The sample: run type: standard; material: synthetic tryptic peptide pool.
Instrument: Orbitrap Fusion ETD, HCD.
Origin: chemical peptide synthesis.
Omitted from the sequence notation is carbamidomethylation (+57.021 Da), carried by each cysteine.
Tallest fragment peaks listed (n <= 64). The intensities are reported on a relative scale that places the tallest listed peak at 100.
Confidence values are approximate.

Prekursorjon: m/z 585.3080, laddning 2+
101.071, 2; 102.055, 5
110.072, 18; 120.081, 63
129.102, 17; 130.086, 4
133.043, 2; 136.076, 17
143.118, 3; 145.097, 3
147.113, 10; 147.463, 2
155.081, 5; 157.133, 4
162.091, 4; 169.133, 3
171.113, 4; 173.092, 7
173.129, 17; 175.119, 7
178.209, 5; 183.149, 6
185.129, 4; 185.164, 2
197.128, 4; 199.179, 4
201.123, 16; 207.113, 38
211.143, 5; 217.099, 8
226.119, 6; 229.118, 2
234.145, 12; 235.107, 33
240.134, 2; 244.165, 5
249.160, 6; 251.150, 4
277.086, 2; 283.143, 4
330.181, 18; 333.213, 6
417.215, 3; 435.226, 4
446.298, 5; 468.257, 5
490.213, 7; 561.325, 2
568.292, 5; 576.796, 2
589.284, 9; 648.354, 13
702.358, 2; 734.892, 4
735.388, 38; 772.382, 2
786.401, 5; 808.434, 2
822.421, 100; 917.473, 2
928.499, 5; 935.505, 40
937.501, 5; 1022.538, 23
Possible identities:
1. FSISSSDLVSK (99%)
Elemental formula: C51H84N12O19
Calculated mass: 1168.5976 Da
Share of listed intensity explained: 71%
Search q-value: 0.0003
Fragment ions: 822.421 (y8) | 120.081 (Imm-F) | 935.505 (y9) | 735.388 (y7) | 207.113 (a2) | 235.107 (b2) | 1022.538 (y10) | 330.181 (b3-18) | 173.129 (int SI-28) | 129.102 (y1-18) | 201.123 (int SI) | 648.354 (y6) | 234.145 (y2) | 147.113 (y1) | 217.099 (b2-18) | 333.213 (y3) | 446.298 (y4) | 468.257 (y9^2) | 130.086 (y1-17) | 435.226 (b4) | 417.215 (b4-18) | 561.325 (y5) | 229.118 (int DL) | 576.796 (parent-17^2)